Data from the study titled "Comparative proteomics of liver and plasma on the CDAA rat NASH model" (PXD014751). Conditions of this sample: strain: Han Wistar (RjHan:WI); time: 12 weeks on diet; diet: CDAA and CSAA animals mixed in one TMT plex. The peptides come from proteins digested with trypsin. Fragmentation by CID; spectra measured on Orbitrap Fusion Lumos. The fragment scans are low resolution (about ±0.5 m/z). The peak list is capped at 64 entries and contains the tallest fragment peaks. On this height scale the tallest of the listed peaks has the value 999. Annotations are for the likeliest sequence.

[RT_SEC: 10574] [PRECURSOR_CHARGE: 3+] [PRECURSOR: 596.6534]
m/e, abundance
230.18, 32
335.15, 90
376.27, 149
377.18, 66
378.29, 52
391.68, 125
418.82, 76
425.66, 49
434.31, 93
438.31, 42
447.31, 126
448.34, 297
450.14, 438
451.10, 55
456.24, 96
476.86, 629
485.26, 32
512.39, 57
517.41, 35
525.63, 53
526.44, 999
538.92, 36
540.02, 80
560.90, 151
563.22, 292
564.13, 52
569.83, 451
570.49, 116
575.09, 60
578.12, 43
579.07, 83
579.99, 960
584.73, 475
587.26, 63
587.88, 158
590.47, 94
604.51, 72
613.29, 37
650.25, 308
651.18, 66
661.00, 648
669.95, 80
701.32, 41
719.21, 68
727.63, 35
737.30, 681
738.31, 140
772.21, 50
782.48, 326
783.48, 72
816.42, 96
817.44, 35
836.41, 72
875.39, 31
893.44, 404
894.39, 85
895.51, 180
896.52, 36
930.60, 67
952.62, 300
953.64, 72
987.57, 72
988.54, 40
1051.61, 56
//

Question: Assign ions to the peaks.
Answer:
335.15	y2
391.68	b5++
418.82	y7++
447.31	y8++
448.34	b6++
450.14	y3
451.10	y3 isotope
456.24	b2
476.86	b7++
517.41	b8-H2O++
526.44	b8++
560.90	b9-H2O++
563.22	y4
564.13	y4 isotope
569.83	b9++
613.29	b10++
650.25	y5
651.18	y5 isotope
661.00	b11-H2O++
669.95	b11++
737.30	y6
738.31	y6 isotope
782.48	b5
783.48	b5 isotope
836.41	y7
875.39	y8-H2O
893.44	y8
894.39	y8 isotope
895.51	b6
896.52	b6 isotope
952.62	b7
953.64	b7 isotope
1051.61	b8

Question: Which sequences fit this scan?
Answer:
1. [+229.1629]-ILPNDIGVSSLDC[+57.0215]R (99%)

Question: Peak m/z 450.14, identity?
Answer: m/z 450.14, ion y3, the last 3 residues (DCR), charge 1+.

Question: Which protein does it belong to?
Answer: Dipeptidyl peptidase 3 (Dpp3, O55096), residues 7 to 20; number of other genes with the same peptide: 1.

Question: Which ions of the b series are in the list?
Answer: b2, b5, b6, b7, b8, b9, b10 and b11.